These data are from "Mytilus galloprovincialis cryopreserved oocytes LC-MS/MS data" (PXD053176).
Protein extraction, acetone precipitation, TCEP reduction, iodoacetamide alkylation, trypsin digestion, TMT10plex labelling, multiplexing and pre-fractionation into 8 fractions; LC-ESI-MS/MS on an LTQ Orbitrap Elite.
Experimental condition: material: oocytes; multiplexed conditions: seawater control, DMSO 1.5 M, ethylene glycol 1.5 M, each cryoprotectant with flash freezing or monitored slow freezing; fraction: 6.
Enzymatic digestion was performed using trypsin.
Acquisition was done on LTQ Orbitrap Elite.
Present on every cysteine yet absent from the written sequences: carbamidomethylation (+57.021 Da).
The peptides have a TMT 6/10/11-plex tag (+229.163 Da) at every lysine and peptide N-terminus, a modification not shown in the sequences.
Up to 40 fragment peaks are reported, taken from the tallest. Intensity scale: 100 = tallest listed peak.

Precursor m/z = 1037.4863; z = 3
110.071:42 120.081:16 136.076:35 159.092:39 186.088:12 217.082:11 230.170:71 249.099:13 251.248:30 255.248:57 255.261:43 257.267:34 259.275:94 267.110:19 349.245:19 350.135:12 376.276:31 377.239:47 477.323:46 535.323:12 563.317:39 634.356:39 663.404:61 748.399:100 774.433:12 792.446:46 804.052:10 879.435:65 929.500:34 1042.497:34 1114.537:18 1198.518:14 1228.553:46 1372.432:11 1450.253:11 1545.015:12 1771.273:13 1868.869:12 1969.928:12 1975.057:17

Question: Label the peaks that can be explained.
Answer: 376.276 y1; 477.323 y2; 663.404 y3; 792.446 y4; 929.500 y5; 377.239 b1; 563.317 b2; 634.356 b3; 748.399 b4; 879.435 b5; 1042.497 b6; 1228.553 b8; 774.433 y4-H2O; 349.245 a1; 535.323 a2; 186.088 internal AN; 217.082 internal DT; 249.099 internal EH-H2O; 267.110 internal EH; 350.135 internal YAD; 110.071 imm. H; 120.081 imm. F; 136.076 imm. Y; 159.092 imm. W; 230.170 cleaved tag

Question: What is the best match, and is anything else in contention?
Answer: FWANMYADTSDTSFWEHEWTK
Assignment confidence: very high, 99%

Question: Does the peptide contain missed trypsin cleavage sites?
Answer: No missed cleavages.